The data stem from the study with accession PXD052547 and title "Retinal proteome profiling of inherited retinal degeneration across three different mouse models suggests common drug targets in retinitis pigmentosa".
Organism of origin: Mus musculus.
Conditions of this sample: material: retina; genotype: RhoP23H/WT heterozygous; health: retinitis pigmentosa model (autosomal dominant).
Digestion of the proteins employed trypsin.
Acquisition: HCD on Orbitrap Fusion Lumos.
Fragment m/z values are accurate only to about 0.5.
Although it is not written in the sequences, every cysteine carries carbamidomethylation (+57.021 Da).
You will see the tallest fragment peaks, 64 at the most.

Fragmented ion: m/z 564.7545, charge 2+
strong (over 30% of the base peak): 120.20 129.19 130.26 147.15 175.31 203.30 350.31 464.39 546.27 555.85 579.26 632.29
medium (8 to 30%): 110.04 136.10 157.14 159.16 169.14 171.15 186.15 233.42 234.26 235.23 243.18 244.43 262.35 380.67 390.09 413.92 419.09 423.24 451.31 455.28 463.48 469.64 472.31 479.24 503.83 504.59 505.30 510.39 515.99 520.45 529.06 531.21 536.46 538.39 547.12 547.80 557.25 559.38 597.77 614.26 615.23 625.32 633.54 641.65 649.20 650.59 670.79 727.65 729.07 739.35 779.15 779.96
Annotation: 147.15 -> y1 | 262.35 -> y2 | 632.29 -> y5 | 203.30 -> b2 | 350.31 -> b3 | 625.32 -> b5 | 739.35 -> b6 | 129.19 -> y1-H2O | 479.24 -> b4-H2O | 175.31 -> a2 | 555.85 -> parent-H2O++ | 120.20 -> Imm-F
Peptide: SDFFQNQDK 99%
Formula: C49H69N13O18
Theoretical neutral mass: 1127.4884 Da
Precursor mass error: +5.4 ppm
Explained intensity: 33%
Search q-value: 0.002
Organism: Mus musculus
Observed mass: 1127.494 Da